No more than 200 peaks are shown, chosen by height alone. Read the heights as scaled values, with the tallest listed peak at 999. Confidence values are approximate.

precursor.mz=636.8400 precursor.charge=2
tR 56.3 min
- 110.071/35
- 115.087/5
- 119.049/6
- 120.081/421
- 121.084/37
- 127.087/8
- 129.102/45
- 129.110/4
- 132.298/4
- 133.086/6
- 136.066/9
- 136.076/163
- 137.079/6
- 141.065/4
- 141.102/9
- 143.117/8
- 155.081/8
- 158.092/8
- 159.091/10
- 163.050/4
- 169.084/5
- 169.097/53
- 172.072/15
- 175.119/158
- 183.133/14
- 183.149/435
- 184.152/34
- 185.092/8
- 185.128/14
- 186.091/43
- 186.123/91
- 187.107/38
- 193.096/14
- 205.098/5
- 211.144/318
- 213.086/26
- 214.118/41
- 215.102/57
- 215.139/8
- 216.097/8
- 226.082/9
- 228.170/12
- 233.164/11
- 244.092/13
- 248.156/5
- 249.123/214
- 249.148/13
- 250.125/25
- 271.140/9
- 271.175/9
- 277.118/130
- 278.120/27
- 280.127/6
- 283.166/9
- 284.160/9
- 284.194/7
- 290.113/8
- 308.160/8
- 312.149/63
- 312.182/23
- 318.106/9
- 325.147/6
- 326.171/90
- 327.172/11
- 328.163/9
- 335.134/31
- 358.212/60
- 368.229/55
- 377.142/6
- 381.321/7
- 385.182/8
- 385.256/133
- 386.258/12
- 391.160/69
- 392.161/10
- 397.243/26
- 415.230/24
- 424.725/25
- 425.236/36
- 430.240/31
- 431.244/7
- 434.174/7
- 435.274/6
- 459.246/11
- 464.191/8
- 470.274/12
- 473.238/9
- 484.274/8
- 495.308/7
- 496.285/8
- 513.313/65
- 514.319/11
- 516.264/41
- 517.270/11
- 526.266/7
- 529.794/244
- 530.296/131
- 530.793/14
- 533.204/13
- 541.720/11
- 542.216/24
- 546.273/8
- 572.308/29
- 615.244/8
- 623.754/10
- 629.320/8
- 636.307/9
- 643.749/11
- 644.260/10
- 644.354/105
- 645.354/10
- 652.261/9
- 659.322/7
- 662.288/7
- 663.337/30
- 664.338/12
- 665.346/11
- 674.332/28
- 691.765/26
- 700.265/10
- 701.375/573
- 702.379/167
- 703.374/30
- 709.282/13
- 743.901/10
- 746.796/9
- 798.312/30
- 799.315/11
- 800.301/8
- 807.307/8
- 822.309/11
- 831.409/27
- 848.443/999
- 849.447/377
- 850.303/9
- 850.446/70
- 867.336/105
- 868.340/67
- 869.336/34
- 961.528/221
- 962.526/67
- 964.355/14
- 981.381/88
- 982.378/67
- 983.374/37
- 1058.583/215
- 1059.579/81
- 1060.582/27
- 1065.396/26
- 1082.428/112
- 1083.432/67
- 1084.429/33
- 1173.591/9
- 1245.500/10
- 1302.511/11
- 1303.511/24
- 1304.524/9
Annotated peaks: imm F 120.081 | imm F 13C 121.084 | y1-NH3 158.092 | y1 175.119 | int PL-CO 183.149 | int PL-CO 13C 184.152 | int DP-CO 185.092 | a2 187.107 | int FG 205.098 | int PL 211.144 | int DP 213.086 | b2 215.102 | y2-NH3 271.175 | a3 284.160 | int DPL 326.171 | int DPL 13C 327.172 | int PLF 358.212 | y3-NH3 368.229 | y3 385.256 | y3 13C 386.258 | a4 397.243 | y7²⁺ 424.725 | b4 425.236 | int DPLF 473.238 | y4-NH3 496.285 | y4 513.313 | y4 13C 514.319 | y9²⁺ 529.794 | y9²⁺ 13C 530.296 | y9²⁺ 13C2 530.793 | int PLFGM 546.273 | b5 572.308 | y5 644.354 | y5 13C 645.354 | int PLFGMQ 674.332 | y6 701.375 | y6 13C 702.379 | y7 848.443 | y7 13C 849.447 | y7 13C2 850.446 | y8 961.528 | y8 13C 962.526 | y9 1058.583 | y9 13C 1059.579 | y9 13C2 1060.582
Shortlist:
#1 VDPLFGMQPIR (99%)
PTMs: none
Formula: C58H93N15O15S
Matched intensity: 67%
From protein: Asparagine synthetase [glutamine-hydrolyzing] (ASNS, P08243)
Location: 53-63
Taxon: Homo sapiens
Measured neutral mass: 1271.665 Da
Stretches of unproven order: V1-D2, P9-I10

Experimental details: Sample: Homo sapiens. The data were collected using HCD fragmentation.